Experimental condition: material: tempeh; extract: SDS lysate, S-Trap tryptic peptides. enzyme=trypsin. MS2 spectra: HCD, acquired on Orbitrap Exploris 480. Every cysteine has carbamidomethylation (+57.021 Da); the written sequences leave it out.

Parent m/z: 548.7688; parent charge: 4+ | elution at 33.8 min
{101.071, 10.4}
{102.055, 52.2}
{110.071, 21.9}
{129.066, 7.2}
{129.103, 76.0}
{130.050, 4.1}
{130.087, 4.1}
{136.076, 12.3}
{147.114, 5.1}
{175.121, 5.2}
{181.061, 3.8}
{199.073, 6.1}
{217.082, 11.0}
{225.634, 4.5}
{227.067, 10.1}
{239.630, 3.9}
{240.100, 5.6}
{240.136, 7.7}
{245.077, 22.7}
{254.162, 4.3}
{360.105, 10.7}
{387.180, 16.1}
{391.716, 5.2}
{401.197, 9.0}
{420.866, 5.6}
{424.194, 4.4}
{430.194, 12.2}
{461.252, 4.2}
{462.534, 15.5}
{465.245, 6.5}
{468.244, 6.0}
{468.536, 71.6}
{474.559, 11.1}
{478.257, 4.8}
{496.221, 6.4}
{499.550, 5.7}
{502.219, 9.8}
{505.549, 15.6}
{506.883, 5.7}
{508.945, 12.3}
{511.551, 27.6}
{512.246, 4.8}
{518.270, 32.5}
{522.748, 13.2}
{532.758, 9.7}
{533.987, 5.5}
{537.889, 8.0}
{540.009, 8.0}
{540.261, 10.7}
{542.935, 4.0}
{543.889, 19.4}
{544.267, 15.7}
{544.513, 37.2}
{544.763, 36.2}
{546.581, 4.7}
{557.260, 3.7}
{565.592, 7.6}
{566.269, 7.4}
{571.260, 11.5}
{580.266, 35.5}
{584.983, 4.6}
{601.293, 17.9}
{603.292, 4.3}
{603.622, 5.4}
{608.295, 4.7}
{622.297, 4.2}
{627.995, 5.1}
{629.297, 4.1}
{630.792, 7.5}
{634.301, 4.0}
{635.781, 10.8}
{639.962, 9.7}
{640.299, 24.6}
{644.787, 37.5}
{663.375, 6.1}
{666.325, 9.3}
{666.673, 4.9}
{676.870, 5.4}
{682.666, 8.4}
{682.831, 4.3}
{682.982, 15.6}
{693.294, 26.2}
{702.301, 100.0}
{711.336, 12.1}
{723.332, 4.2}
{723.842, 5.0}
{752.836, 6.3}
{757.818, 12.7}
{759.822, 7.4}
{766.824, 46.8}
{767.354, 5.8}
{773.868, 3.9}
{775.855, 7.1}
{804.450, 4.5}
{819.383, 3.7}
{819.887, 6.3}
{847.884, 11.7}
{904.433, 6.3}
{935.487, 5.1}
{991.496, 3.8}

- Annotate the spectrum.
  y1 +R: 175.12
y4 +GQT: 461.25
y5 +G: 518.27
y9: 935.49
y9^2+: 468.24
y10^2+ +E: 532.76
y11^2+ +H: 601.29
y11^3+: 401.20
y12^2+ +Y: 682.83
y13^2+ +G: 711.34
y13^3+: 474.56
y14^2+ +E: 775.86
y15^2+ +S: 819.38
y15^3+: 546.58
y16^2+ +G: 847.88
y16^3+: 565.59
y17^2+ +L: 904.43
y17^3+: 603.29
b9: 991.50
b11^2+ +HE: 629.30
b13^2+ +MG: 723.33
y14-NH3^2+: 767.35
b2-NH3: 240.14
parent-H2O^4+: 544.27
parent-NH3^4+: 544.51
immonium Q: 101.07
immonium E: 102.06
immonium H: 110.07
immonium Y: 136.08
parent-NH3^4+ M+1: 544.76
y17^3+ M+1: 603.62
y15^2+ M+1: 819.89

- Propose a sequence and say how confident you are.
  KQQLGSEGYHEMGTKGGQTR (high, 99%)

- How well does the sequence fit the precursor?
  That is an error of +0.9 ppm, since the calculated m/z is 548.7683.

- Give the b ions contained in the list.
  b9, b11 and b13.

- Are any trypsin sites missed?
  2: after K1 and K15.

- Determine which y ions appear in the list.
  y1, y4, y5, y9, y10, y11, y12, y13, y14, y15, y16 and y17.